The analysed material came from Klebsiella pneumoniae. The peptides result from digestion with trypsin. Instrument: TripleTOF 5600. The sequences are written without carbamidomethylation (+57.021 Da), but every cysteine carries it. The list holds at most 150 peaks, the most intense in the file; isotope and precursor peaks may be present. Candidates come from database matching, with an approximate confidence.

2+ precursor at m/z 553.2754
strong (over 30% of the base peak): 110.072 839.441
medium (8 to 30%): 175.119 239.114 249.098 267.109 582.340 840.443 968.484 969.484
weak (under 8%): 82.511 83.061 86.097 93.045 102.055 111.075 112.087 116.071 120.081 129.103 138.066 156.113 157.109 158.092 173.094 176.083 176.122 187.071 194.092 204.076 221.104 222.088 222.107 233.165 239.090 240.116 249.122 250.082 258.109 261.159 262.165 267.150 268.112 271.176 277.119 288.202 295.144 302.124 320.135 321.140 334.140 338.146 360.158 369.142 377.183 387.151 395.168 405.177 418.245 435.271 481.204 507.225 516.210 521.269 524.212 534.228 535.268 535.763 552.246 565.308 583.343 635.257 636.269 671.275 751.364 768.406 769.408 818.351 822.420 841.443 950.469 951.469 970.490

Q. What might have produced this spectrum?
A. HEAGEFFIR
Match confidence: 99%

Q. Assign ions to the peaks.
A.
  86.097 immonium L/I
  102.055 immonium E
  110.072 immonium H
  111.075 immonium H isotope
  112.087 immonium R-NH3
  120.081 immonium F
  157.109 y_1-H2O
  158.092 y_1-NH3
  175.119 y_1
  176.122 y_1 isotope
  187.071 int. GE
  233.165 int. FI-CO
  239.114 a_2
  240.116 a_2 isotope
  249.098 b_2-H2O
  249.122 int. EF-CO
  258.109 int. EAG
  261.159 int. FI
  262.165 int. FI isotope
  267.109 b_2
  267.150 int. FF-CO
  268.112 b_2 isotope
  271.176 y_2-NH3
  277.119 int. EF
  288.202 y_2
  295.144 int. FF
  320.135 b_3-H2O
  321.140 b_3-H2O isotope
  334.140 int. GEF
  338.146 b_3
  387.151 int. EAGE
  395.168 b_4
  405.177 int. AGEF
  418.245 y_3-NH3
  435.271 y_3
  524.212 b_5
  565.308 y_4-NH3
  582.340 y_4
  583.343 y_4 isotope
  671.275 b_6
  768.406 y_6
  769.408 y_6 isotope
  818.351 b_7
  822.420 y_7-NH3
  839.441 y_7
  840.443 y_7 isotope
  841.443 y_7 2nd isotope
  950.469 y_8-H2O
  951.469 y_8-H2O isotope
  968.484 y_8
  969.484 y_8 isotope
  970.490 y_8 2nd isotope